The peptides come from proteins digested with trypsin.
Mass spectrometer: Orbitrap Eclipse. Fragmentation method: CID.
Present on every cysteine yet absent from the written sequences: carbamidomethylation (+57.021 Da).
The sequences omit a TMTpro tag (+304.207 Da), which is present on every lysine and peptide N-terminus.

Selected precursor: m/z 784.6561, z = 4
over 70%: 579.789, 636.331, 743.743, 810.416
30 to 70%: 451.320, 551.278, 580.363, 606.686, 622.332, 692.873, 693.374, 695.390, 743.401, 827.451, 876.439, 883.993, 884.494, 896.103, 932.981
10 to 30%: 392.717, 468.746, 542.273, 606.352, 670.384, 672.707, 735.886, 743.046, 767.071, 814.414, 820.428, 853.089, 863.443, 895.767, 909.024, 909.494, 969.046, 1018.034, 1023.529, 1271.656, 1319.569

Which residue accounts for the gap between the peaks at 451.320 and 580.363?
Gap 129.043: glutamate (E), residue mass 129.043.

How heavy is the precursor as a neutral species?
Taking the proton mass 1.00728 off the m/z and then multiplying by 4 gives 3134.595 Da.

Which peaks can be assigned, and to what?
b4++ = 392.72; y1+ = 451.32; b7-H2O++ = 542.27; b7++ = 551.28; b8++ = 579.79; y2+ = 580.36; b11+++ = 606.35; b11+++ isotope = 606.69; b9++ = 636.33; b3+ = 670.38; b10++ = 692.87; b10++ isotope = 693.37; y3+ = 695.39; b14+++ = 743.05; y4+ = 810.42; b16+++ = 814.41; y9-H3PO4++ = 827.45; y9++ = 876.44; y10-H3PO4++ = 883.99; y10-H3PO4++ isotope = 884.49; b18+++ = 895.77; b11++ = 909.02; y10++ = 932.98; y12-H3PO4++ = 969.05; y12++ = 1018.03; y6+ = 1023.53; b9+ = 1271.66; y8+ = 1319.57

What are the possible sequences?
HDINSTEGIIKS[Phospho]ENVDDEK
P(correct): 99%
Next best: n/a

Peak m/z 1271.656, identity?
Assignment for m/z 1271.656: b9+, i.e. the first 9 residues (HDINSTEGI), charge 1+.

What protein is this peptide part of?
Uncharacterized protein (PF3D7_1248700, Q8I4U7), residues 930 to 948.

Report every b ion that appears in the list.
b3, b4, b7, b8, b9, b10, b11, b14, b16 and b18.